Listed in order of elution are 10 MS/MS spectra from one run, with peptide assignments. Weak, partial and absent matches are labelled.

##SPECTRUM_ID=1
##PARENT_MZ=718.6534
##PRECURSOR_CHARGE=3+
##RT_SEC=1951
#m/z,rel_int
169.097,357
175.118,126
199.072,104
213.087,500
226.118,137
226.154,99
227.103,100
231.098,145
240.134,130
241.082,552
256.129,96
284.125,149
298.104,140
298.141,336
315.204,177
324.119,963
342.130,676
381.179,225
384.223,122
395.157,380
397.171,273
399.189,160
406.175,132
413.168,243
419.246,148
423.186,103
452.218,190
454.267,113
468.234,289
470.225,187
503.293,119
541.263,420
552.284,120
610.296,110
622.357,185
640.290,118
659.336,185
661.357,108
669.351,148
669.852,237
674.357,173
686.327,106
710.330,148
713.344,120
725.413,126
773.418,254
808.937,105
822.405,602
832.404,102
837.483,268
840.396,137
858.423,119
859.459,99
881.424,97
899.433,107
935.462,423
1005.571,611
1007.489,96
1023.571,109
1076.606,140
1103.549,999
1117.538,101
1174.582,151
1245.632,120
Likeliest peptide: (ac)-S(ph)ETAPAETAAPAPVEKS(ph)PAK
Confidence: probable, 90%
Alternatives: (ac)-SET(ph)APAETAAPAPVEKS(ph)PAK (unlikely, 10%)
The peaks do not settle the modification site.
Calculated mass: 2152.9331 Da
Intensity explained: 61%
Bond coverage: 7 of 19
Stretches of unproven order: S1-A4, P5-T8, P11-A12, P13-E15, K16-S17, P18-K20
Explained peaks, taking the likeliest candidate:
internal-AP	169.097
internal-ET-H2O	213.087
internal-ET	231.098
internal-APA	240.134
b2-H3PO4	241.082
internal-PAE	298.141
y3	315.204
b3-H3PO4	342.130
y4-H3PO4	384.223
internal-ETAP	399.189
b4-H3PO4	413.168
y8-H3PO4^2	419.246
internal-PVEK	454.267
y8^2	468.234
internal-PAETA	470.225
y10-H3PO4^2	503.293
internal-PAETAA	541.263
y10^2	552.284
y5	610.296
internal-PAPVEK	622.357
y16-H3PO4^2	773.418
y17-H3PO4^2	808.937
y16^2	822.405
y8-H3PO4	837.483
y18-H3PO4^2	859.459
y8	935.462
y10-H3PO4	1005.571
y11-H3PO4	1076.606
y10	1103.549
y11	1174.582
y12	1245.632

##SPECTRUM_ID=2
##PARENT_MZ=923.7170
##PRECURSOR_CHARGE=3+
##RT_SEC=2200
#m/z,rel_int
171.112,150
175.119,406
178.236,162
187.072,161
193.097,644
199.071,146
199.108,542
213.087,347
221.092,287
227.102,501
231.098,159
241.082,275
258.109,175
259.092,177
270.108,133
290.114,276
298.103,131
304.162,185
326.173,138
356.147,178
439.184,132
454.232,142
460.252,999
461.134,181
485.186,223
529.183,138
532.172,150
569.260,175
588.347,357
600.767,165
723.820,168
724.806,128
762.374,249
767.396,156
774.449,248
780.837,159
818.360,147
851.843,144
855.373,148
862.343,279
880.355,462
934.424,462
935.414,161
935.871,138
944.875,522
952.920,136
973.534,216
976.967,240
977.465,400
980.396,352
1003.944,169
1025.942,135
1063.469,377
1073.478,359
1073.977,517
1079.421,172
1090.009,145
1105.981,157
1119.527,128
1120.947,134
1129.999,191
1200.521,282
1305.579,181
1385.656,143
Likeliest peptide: GYSSPEPDIQDS(ph)SGS(ph)EAQSVKPSTR
Confidence: unlikely, 15%
Alternatives: GYSSPEPDIQDS(ph)S(ph)GSEAQSVKPSTR (unlikely, 15%); GYSSPEPDIQDSS(ph)GS(ph)EAQSVKPSTR (unlikely, 15%); GYSS(ph)PEPDIQDS(ph)SGSEAQSVKPSTR (unlikely, 10%)
The peaks do not settle the modification site.
Explained peaks, taking the likeliest candidate:
y1	175.119
a2	193.097
b2	221.092
b3-H2O	290.114
internal-PDI	326.173
internal-PEPD	439.184
internal-PDIQ	454.232
y4	460.252
internal-PDIQD	569.260
y5	588.347
y7	774.449

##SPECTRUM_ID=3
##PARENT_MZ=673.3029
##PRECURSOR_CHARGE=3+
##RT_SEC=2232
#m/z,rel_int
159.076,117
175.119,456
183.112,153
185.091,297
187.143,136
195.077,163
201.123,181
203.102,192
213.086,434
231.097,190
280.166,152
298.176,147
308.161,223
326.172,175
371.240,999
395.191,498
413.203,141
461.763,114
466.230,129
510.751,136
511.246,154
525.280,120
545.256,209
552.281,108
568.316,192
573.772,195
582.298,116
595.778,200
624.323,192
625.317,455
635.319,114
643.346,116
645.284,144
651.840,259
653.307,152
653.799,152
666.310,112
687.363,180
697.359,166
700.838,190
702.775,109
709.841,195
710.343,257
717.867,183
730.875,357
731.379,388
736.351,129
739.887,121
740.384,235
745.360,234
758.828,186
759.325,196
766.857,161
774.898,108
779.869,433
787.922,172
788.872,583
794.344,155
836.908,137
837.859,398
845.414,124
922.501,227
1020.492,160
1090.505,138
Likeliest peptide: ETISAIDTS(ph)PKENT(ph)PVR
Confidence: confident, 98%
Calculated mass: 2016.8806 Da
Intensity explained: 49%
Bond coverage: 7 of 16
Stretches of unproven order: E1-T2, I6-S9, P10-T14, P15-V16
Explained peaks:
internal-SA	159.076
y1	175.119
internal-IS-H2O	183.112
internal-IS	201.123
a2	203.102
b2-H2O	213.086
b2	231.097
b3-H2O	326.172
y3	371.240
b4-H2O	413.203
y8-H3PO4^2	461.763
y8^2	510.751
y9-H3PO4^2	545.256
y5-H3PO4	568.316
y10-H3PO4^2	595.778
y6-H3PO4	697.359
y12-H3PO4^2	709.841
y12-H3PO4^2 iso1	710.343
y13-H3PO4^2	745.360
y12^2	758.828
y12^2 iso1	759.325
y14-H3PO4^2	788.872
y13^2	794.344
y14^2	837.859
y15-H3PO4^2	845.414
y8-H3PO4	922.501
y8	1020.492

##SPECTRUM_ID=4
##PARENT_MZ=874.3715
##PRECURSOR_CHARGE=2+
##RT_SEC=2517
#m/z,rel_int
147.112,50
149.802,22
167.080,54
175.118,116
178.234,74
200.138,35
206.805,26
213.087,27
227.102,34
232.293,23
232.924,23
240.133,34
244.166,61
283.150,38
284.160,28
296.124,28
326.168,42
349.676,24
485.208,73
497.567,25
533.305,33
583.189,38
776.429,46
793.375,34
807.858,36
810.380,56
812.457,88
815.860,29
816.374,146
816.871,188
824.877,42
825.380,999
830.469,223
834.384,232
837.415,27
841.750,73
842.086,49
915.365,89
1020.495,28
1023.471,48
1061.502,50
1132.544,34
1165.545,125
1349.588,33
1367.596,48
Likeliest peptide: RGS(ph)SDAATEMESLSAR
Confidence: probable, 85%
Alternatives: RGSS(ph)DAATEMESLSAR (unlikely, 5%)
The peaks do not settle the modification site.
Calculated mass: 1746.7244 Da
Intensity explained: 44%
Bond coverage: 6 of 15
Stretches of unproven order: R1-S3, S4-D5, T8-E9, M10-E11, S12-A15
Explained peaks, taking the likeliest candidate:
y1	175.118
b3-H3PO4	283.150
b5-H3PO4	485.208
y5	533.305
b5	583.189
y7	793.375
precursor-H3PO4^2	825.380
y9	1023.471
y11	1165.545
y13-H2O	1349.588
y13	1367.596

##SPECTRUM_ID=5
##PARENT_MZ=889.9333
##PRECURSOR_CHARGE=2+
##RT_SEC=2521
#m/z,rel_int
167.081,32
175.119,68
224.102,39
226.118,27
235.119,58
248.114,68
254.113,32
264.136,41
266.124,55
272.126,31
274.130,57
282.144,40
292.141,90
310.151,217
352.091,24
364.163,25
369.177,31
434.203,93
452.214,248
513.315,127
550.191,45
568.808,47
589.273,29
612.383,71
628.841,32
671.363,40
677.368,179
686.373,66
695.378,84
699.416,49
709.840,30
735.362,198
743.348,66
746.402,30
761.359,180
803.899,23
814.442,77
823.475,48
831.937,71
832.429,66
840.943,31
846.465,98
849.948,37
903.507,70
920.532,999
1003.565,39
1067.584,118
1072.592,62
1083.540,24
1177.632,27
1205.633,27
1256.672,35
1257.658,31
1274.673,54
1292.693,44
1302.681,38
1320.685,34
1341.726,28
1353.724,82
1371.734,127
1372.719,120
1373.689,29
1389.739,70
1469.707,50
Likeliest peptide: ATHPPSST(ph)PPNPLLNR
Confidence: probable, 90%
Alternatives: ATHPPSS(ph)TPPNPLLNR (unlikely, 5%)
The peaks do not settle the modification site.
Calculated mass: 1777.8512 Da
Intensity explained: 52%
Bond coverage: 6 of 15
Stretches of unproven order: A1-T2, P4-T8, P10-N11, P12-N15
Explained peaks, taking the likeliest candidate:
y1	175.119
internal-HP	235.119
internal-PSS-H2O	254.113
internal-PPS-H2O	264.136
internal-PSS	272.126
internal-PPS	282.144
b3-H2O	292.141
b3	310.151
internal-PPSS	369.177
internal-PPSST(ph)	550.191
y5	612.383
y13-H3PO4^2	686.373
y13^2	735.362
b8-H3PO4	761.359
y14^2	803.899
y7	823.475
precursor-H3PO4^2	840.943
y8-NH3	903.507
y8	920.532
y9-H3PO4	1003.565
y9-H2O	1083.540
y11-H3PO4	1177.632
y12-H3PO4	1274.673
y13-H3PO4	1371.734
y13	1469.707

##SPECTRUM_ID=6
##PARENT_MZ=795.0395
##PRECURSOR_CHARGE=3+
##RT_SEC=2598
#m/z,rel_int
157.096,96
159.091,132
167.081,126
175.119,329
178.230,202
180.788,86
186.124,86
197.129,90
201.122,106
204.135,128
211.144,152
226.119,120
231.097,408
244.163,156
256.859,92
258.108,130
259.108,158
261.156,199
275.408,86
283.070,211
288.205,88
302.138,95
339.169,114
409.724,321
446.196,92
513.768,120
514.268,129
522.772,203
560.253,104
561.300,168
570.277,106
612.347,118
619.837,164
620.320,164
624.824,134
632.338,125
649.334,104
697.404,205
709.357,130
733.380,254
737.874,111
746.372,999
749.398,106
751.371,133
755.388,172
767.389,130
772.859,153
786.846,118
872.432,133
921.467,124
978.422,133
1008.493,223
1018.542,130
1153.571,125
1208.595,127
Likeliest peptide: LPVSVDSS(ph)PPTAGSSSTTASNVNK
Confidence: possible, 50%
Alternatives: LPVSVDS(ph)SPPTAGSSSTTASNVNK (unlikely, 15%); LPVS(ph)VDSSPPTAGSSSTTASNVNK (unlikely, 10%); LPVSVDSSPPTAGS(ph)SSTTASNVNK (unlikely, 5%)
The peaks do not settle the modification site.
Explained peaks, taking the likeliest candidate:
b2	211.144
y2	261.156
y5	561.300
y6	632.338
y7	733.380
b8-H3PO4	767.389
y9	921.467
y10	1008.493

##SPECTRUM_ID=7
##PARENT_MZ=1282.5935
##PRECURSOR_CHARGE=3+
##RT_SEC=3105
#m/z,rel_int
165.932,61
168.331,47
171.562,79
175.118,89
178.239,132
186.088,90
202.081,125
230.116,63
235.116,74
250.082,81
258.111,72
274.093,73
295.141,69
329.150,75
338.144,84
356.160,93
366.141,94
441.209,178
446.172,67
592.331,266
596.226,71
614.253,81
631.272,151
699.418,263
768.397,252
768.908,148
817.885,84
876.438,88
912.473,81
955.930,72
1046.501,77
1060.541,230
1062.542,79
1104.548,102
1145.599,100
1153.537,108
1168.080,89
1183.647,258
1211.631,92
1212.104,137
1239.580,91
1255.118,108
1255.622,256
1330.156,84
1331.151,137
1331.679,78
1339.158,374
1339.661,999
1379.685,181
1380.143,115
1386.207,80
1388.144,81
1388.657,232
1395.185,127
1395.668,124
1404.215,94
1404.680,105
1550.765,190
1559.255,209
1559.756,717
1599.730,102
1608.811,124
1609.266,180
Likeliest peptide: ANSTQEPSQQPASSGASPLSASEGPES(ph)PGSSRPSVAGLR
Confidence: probable, 85%
Calculated mass: 3844.7501 Da
Intensity explained: 58%
Bond coverage: 8 of 38
Stretches of unproven order: A1-N2, S3-E6, S8-Q10, P11-A12, S13-S27, P28-R32, P33-L38
Explained peaks:
y1	175.118
b2	186.088
internal-PGSS	329.150
b4-H2O	356.160
internal-PSQQ	441.209
y12^2	592.331
b6-NH3	614.253
b6	631.272
y7	699.418
y16-H3PO4^2	768.397
y18-H3PO4^2	876.438
y22-H3PO4^2	1060.541
y25-H3PO4^2	1168.080
y12	1183.647
b12	1239.580
y27-H3PO4^2	1255.118
y27-H3PO4^2 iso1	1255.622
y29-H3PO4^2	1339.158
y29-H3PO4^2 iso1	1339.661
y29^2	1388.144
y29^2 iso1	1388.657
y33-H3PO4^2	1559.255
y32^2	1559.756
y33-NH3^2	1599.730

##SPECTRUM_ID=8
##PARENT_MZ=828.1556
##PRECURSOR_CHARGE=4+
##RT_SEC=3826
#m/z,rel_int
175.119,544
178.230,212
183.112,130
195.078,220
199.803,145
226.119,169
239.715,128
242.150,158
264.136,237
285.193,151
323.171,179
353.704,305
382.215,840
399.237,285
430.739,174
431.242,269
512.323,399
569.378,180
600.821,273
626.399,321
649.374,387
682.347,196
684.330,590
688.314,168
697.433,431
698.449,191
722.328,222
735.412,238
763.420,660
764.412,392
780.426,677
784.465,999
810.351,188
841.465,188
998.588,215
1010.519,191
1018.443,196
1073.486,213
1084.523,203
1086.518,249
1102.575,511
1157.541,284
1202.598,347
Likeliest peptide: RLEIHGGPPQNYIS(ph)SHTSEENVSAGPAILR
Confidence: unlikely, 30%
Alternatives: RLEIHGGPPQNYISS(ph)HTSEENVSAGPAILR (unlikely, 20%); RLEIHGGPPQNYISSHTS(ph)EENVSAGPAILR (unlikely, 20%); RLEIHGGPPQNYISSHT(ph)SEENVSAGPAILR (unlikely, 10%)
The peaks do not settle the modification site.
Explained peaks, taking the likeliest candidate:
y1	175.119
internal-PQ	226.119
y5^2	285.193
internal-PPQ	323.171
b6^2	353.704
b7^2	382.215
b3	399.237
b8^2	430.739
b4	512.323
y5	569.378
y6	626.399
b5	649.374
y7	697.433
b7	763.420
y8	784.465

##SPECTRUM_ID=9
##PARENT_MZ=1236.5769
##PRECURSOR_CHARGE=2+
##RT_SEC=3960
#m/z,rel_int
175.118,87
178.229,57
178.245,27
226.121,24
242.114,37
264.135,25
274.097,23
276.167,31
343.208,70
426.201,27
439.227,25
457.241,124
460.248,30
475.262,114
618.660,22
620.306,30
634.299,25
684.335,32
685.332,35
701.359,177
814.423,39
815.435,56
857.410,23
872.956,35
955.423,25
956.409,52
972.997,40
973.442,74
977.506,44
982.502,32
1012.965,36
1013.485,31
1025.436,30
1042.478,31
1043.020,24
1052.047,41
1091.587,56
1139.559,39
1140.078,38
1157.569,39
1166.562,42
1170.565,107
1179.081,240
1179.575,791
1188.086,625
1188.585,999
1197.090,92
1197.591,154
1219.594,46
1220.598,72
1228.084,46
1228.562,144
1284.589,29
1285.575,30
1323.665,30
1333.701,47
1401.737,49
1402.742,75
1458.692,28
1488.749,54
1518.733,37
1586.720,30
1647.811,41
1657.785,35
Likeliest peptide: QNSATERADS(ph)IEIYIPEAQTR
Confidence: probable, 90%
Calculated mass: 2471.1330 Da
Intensity explained: 14%
Bond coverage: 6 of 20
Stretches of unproven order: Q1-D9, S10-I13, Y14-I15, P16-E17, A18-Q19
Explained peaks:
y1	175.118
y2	276.167
y4	475.262
y6-NH3	684.335
y6	701.359
b9-H2O	955.423
b9-NH3	956.409
b9	973.442
y8	977.506
b12-H3PO4	1284.589
y12-H3PO4	1401.737
y12-H3PO4 iso1	1402.742

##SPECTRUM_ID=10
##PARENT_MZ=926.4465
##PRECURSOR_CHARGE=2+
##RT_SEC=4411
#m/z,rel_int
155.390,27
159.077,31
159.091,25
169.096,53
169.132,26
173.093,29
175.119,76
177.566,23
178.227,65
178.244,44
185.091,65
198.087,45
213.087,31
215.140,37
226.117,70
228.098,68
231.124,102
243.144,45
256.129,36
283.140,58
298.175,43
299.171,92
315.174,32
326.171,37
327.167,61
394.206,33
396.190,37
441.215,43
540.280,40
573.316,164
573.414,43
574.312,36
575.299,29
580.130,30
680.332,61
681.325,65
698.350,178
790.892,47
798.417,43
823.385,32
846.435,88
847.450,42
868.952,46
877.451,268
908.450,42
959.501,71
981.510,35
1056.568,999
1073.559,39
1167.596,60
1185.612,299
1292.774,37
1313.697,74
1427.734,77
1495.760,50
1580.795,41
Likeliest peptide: SAS(ph)VNKEPIC(cam)LPGIMR
Confidence: probable, 90%
Alternatives: S(ph)ASVNKEPIC(cam)LPGIMR (unlikely, 5%)
The peaks do not settle the modification site.
Calculated mass: 1850.8784 Da
Intensity explained: 61%
Bond coverage: 9 of 15
Stretches of unproven order: S1-A2, S3-V4, C10-L11, P12-M15
Explained peaks, taking the likeliest candidate:
b2	159.077
y1	175.119
b3-H3PO4	228.098
internal-NK	243.144
b4-H3PO4	327.167
b5-H3PO4	441.215
y5	573.316
b7-H3PO4	698.350
y14-H3PO4^2	798.417
y7	846.435
precursor-H3PO4^2	877.451
y8	959.501
y9	1056.568
y10-H2O	1167.596
y10	1185.612
y11	1313.697
y12	1427.734

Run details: Species of origin: Mus musculus. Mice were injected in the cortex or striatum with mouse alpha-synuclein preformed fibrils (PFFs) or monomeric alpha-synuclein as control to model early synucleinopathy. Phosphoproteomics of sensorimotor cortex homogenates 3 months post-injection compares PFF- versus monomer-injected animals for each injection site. Sample details: strain: C57; material: sensorimotor cortex homogenate; treatment: alpha-synuclein preformed fibrils; time: 3 months post-injection; extract: phosphopeptide enrichment (PolyMAC). Digestion enzyme: trypsin. The measurements used Orbitrap Fusion Lumos as the mass spectrometer and HCD for fragmentation.